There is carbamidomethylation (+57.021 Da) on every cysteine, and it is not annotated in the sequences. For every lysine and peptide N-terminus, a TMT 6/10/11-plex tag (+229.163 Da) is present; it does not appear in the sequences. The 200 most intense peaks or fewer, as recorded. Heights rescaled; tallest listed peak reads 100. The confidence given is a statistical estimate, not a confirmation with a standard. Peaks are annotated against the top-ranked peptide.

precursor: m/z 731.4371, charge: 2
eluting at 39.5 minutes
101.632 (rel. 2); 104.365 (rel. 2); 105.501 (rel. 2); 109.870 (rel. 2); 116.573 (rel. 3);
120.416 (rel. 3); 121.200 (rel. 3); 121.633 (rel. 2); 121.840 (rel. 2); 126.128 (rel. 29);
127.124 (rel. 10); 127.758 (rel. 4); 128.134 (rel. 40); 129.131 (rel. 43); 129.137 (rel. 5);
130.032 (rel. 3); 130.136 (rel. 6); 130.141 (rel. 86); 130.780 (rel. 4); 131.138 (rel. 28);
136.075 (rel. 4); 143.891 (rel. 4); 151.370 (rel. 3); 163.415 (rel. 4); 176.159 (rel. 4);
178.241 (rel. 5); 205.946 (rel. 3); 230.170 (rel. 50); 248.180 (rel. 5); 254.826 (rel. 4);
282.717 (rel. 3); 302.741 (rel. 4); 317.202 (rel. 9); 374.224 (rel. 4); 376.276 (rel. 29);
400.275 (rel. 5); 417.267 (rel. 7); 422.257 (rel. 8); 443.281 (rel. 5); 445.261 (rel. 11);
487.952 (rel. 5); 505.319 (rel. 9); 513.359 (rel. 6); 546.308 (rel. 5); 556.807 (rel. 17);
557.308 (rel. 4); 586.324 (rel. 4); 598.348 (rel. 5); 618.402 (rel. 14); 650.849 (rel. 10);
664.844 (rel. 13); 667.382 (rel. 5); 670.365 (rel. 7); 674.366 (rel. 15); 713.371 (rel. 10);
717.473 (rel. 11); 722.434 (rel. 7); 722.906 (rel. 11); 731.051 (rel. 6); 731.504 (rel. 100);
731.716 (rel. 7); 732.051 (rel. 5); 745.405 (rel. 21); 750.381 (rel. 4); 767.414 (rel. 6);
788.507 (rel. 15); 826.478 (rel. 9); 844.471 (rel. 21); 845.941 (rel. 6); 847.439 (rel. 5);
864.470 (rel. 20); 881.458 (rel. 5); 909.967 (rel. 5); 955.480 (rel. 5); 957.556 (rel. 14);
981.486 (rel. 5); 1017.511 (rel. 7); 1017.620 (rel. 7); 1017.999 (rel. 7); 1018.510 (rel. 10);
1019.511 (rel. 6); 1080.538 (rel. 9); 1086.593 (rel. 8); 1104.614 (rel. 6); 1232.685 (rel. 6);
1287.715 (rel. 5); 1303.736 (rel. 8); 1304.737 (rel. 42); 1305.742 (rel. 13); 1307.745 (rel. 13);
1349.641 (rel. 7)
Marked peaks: 126.128: reporter ion, 127.124: reporter ion, 128.134: reporter ion, 129.131: reporter ion, 129.137: reporter ion, 130.136: reporter ion, 130.141: reporter ion, 131.138: reporter ion, 230.170: intact tag, 317.202: b1, 374.224: b2, 376.276: y1, 417.267: a3, 445.261: b3, 505.319: y2, 546.308: b4, 618.402: y3, 674.366: b5, 717.473: y4, 722.434: precursor-18^2, 745.405: b6, 788.507: y5, 844.471: b7, 957.556: b8, 1017.620: y7, 1086.593: b9
Proposed peptide: SGATQAVLEK, probability 99%
Modified residues: only the fixed ones | Molecular formula: C58[13C]8H114N14[15N]2O20 | Theoretical neutral mass: 1460.8604 Da | Matched intensity: 49% | Cleavages seen: 9 of 9 | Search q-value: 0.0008 | Protein: Very long-chain specific acyl-CoA dehydrogenase, mitochondrial (ACADVL, A0ABI7XNW4) | Location: 42-51 | Organism: Felis catus | Order taken from the database: none

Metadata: Sample species: Felis catus. The sample: material: kidney medulla. The proteins had been digested by trypsin. Which instrument? Orbitrap Fusion Lumos.